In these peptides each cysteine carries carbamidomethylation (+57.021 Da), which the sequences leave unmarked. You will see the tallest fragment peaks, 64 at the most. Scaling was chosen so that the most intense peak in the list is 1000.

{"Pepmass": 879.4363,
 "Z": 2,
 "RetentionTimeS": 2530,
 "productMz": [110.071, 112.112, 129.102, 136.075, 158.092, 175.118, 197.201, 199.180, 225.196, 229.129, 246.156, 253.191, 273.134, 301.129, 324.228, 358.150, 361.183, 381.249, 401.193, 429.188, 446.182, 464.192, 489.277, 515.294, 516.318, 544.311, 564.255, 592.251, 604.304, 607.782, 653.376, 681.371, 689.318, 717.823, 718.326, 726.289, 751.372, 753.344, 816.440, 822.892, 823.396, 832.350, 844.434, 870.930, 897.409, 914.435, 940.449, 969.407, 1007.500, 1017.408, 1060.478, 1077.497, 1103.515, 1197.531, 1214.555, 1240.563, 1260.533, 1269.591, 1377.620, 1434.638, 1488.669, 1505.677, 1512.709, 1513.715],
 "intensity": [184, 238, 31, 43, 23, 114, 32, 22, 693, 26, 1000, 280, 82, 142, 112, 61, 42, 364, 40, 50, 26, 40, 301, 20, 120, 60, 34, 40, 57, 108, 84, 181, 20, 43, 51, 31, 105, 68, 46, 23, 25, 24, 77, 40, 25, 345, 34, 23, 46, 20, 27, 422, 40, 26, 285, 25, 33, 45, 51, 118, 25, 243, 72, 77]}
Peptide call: (+26)-LLAGYHYYFDKDAR
P(correct): 80%
Matched peaks: 175.118 [y1] | 246.156 [y2] | 361.183 [y3] | 489.277 [y4] | 604.304 [y5] | 751.372 [y6] | 914.435 [y7] | 1077.497 [y8] | 1214.555 [y9] | 607.782 [y9++] | 1377.620 [y10] | 689.318 [y10++] | 1434.638 [y11] | 717.823 [y11++] | 1505.677 [y12] | 753.344 [y12++] | 253.191 [b2] | 324.228 [b3] | 381.249 [b4] | 544.311 [b5] | 681.371 [b6] | 844.434 [b7] | 1007.500 [b8] | 1269.591 [b10] | 1512.709 [b12] | 158.092 [y1-NH3] | 229.129 [y2-NH3] | 897.409 [y7-NH3] | 1060.478 [y8-NH3] | 1197.531 [y9-NH3] | 112.112 [a1] | 225.196 [a2] | 516.318 [a5] | 653.376 [a6] | 816.440 [a7] | 870.930 [precursor-NH3++] | 273.134 [internal YH-CO] | 301.129 [internal YH] | 358.150 [internal GYH] | 429.188 [internal AGYH] | 464.192 [internal YHY] | 110.071 [imm H] | 136.075 [imm Y] | 718.326 [y11++ isotope] | 1513.715 [b12 isotope]

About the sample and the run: The sample analysed here came from Prevotella intermedia ATCC 25611 = DSM 20706. Conditions of this sample: strain: ATCC 25611; medium: brain-heart infusion and tryptic soy broth with hemin, vitamin K and cysteine; time: 24 h growth. The protein sample was treated with trypsin for digestion. The instrument was Orbitrap Fusion Lumos.